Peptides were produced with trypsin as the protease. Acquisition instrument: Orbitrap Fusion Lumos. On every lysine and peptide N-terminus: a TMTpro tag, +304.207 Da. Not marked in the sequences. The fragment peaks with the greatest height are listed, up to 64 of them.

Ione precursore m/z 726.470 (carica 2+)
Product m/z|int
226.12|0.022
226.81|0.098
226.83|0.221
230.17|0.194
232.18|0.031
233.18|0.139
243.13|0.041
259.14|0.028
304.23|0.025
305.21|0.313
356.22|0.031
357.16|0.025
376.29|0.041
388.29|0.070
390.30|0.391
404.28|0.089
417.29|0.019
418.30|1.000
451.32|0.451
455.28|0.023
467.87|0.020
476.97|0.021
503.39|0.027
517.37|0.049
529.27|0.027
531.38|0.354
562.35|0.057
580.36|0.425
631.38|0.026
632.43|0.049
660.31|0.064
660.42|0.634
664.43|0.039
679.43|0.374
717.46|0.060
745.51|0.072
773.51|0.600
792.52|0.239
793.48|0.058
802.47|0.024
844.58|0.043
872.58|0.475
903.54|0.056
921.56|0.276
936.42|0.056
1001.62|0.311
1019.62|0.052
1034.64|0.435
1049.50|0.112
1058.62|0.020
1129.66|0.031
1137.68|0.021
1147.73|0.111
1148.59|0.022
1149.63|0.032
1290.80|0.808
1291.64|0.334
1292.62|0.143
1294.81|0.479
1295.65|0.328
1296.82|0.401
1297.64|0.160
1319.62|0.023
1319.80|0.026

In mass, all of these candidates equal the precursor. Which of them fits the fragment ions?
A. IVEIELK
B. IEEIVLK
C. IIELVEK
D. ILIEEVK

Result: C, IIELVEK.

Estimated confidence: probable
Peak assignments: 418.30: b1+, 660.42: b3+, 773.51: b4+, 872.58: b5+, 451.32: y1+, 1034.64: y6+, 580.36: y2+, 390.30: a1+, 679.43: y3+, 531.38: b2+, 305.21: whole tag, 1001.62: b6+, 921.56: y5+, 792.52: y4+, 745.51: a4+, 717.46: prec-H2O++, 562.35: y2-H2O+, 903.54: y5-H2O+, 632.43: a3+, 844.58: a5+, 243.13: int IE, 356.22: int IEL, 503.39: a2+, 455.28: int IELV